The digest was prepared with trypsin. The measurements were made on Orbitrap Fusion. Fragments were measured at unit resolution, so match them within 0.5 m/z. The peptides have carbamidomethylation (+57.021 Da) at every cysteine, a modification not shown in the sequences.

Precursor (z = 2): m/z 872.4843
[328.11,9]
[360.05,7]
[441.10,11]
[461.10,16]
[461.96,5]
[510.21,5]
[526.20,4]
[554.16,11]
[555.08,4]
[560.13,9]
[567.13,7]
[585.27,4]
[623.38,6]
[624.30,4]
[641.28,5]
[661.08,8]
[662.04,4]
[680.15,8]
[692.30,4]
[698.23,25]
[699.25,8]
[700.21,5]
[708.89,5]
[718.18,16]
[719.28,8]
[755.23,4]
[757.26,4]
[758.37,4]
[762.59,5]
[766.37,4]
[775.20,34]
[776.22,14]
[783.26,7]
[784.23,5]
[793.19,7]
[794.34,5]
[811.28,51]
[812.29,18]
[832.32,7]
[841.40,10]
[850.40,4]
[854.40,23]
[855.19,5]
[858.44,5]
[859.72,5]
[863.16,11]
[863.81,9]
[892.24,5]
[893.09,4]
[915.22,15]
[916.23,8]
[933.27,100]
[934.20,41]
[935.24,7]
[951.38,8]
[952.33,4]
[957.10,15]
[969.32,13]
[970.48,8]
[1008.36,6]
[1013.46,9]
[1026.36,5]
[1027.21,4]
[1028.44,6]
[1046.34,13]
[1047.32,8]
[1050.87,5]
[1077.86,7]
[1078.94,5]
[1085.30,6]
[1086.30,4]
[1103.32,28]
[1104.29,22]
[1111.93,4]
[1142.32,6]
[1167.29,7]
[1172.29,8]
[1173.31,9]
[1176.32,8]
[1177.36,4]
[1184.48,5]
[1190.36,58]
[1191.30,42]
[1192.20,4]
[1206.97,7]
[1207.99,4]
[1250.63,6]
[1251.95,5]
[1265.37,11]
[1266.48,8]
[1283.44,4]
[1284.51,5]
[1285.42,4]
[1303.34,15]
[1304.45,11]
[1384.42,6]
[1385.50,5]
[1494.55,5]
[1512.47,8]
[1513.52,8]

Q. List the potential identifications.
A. IDVLISGIGTGGTVTGAGR
Confidence in the match: firm

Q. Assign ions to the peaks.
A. {"933.27": "y11", "1190.36": "y14", "811.28": "b8", "1191.30": "y14+i", "934.20": "y11+i", "775.20": "y9", "1103.32": "y13", "698.23": "b7", "1104.29": "y13+i", "812.29": "b8+i", "718.18": "y8", "461.10": "y5", "915.22": "y11-H2O", "776.22": "y9+i", "969.32": "b10", "1046.34": "y12", "441.10": "b4", "554.16": "b5", "863.16": "prec-H2O(2+)", "1173.31": "y14-NH3", "328.11": "b3", "560.13": "y6", "699.25": "b7+i", "680.15": "b7-H2O", "1047.32": "y12+i", "719.28": "y8+i", "951.38": "b10-H2O", "970.48": "b10+i", "661.08": "y7", "783.26": "a8", "360.05": "y4", "1085.30": "y13-H2O", "1008.36": "b11-H2O", "1028.44": "y12-H2O", "641.28": "b6", "1184.48": "b13", "1026.36": "b11", "461.96": "y5+i", "1494.55": "b17-H2O", "850.40": "b9-H2O", "1283.44": "b14", "952.33": "b10-H2O+i", "662.04": "y7+i", "555.08": "b5+i", "757.26": "y9-H2O", "526.20": "a5"}

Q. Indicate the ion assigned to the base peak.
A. m/z 933.27 is assigned as y11, that is, the last 11 residues (GTGGTVTGAGR), charge 1+.

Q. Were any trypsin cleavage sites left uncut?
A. None.

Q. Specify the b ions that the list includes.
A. b3, b4, b5, b6, b7, b8, b10, b11, b13 and b14.

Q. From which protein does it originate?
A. Cysteine synthase (KP509_03G091800, A0A8T2V619), residues 264 to 282.